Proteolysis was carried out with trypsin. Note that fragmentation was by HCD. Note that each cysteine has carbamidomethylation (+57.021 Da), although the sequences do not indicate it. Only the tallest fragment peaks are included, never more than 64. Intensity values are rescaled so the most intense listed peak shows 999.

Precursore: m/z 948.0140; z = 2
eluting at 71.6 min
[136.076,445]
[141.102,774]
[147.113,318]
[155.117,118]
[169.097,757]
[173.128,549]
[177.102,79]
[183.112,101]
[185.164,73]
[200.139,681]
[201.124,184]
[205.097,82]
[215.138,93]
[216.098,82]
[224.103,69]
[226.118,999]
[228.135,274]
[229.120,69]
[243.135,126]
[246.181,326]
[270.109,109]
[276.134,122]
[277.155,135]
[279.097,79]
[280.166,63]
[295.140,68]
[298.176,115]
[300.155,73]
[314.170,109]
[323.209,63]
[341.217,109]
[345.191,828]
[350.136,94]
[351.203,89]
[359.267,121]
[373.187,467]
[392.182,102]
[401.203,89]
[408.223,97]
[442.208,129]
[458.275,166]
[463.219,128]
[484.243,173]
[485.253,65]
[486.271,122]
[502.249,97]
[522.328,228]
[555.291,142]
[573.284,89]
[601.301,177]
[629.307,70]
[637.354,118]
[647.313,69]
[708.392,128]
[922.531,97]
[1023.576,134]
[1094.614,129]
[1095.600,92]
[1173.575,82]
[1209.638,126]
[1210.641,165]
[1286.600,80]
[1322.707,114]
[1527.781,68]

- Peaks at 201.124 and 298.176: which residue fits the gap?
  That is a gap of 97.052, so it matches proline (P) (residue mass 97.053).

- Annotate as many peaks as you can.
  147.113 [y1] | 246.181 [y2] | 359.267 [y3] | 522.328 [y4] | 637.354 [y5] | 708.392 [y6] | 922.531 [y8] | 1023.576 [y9] | 1094.614 [y10] | 1209.638 [y11] | 1322.707 [y12] | 201.124 [b2] | 298.176 [b3] | 183.112 [b2-18] | 280.166 [b3-18] | 351.203 [b4-18] | 408.223 [b5-18] | 555.291 [b6-18] | 173.128 [a2] | 226.118 [internal-PAG] | 276.134 [internal-AGF] | 300.155 [internal-LDA] | 350.136 [internal-ADY] | 373.187 [internal-PAGF] | 392.182 [internal-DYL] | 401.203 [internal-LDAT] | 463.219 [internal-LADY] | 486.271 [internal-PAGFL] | 601.301 [internal-PAGFLD] | 136.076 [imm(Y)] | 1210.641 [y11 13C]

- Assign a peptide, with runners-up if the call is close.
  SLPAGFLDATTLADYLVK
Confidence: 99%
Other candidates: nothing close

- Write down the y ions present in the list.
  y1, y2, y3, y4, y5, y6, y8, y9, y10, y11 and y12.